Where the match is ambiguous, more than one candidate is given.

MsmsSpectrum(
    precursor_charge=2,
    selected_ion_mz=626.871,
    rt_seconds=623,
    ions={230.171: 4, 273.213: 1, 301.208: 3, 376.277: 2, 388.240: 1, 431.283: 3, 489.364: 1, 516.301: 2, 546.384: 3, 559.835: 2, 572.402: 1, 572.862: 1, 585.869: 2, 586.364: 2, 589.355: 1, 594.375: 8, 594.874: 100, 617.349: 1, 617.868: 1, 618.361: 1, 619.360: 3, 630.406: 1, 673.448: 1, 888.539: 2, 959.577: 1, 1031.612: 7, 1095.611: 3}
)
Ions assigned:
376.277: y_1 +K(+229.16)
489.364: y_2 +L
301.208: b_1 +(+229.16)-A
388.240: b_2 +S
516.301: b_3 +Q
617.349: b_4 +T
572.402: y_3-CH4SO
673.448: y_4-CH4SO
888.539: y_6-CH4SO
273.213: a_1
589.355: a_4
594.874: precursor-CH4SO++
617.868: precursor-H2O++
618.361: precursor-NH3++
230.171: cleaved tag
Best candidate: (+229.16)-ASQTM(+15.99)LK(+229.16) (0.90)
Formula: C48[13C]8H99N11[15N]2O16S; Theoretical neutral mass: 1251.7263 Da; Bonds covered: 6 of 6; Source protein: Uncharacterized protein (CHLRE_18g750047v5, A0A2K3CNK7); Position in protein: 843-849; Organism: Chlamydomonas reinhardtii

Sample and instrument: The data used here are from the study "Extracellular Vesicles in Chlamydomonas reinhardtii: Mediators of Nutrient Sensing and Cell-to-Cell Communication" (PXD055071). Sample: Chlamydomonas reinhardtii. The proteins were cleaved with trypsin. The measurements used Orbitrap Fusion as the mass spectrometer and HCD for fragmentation.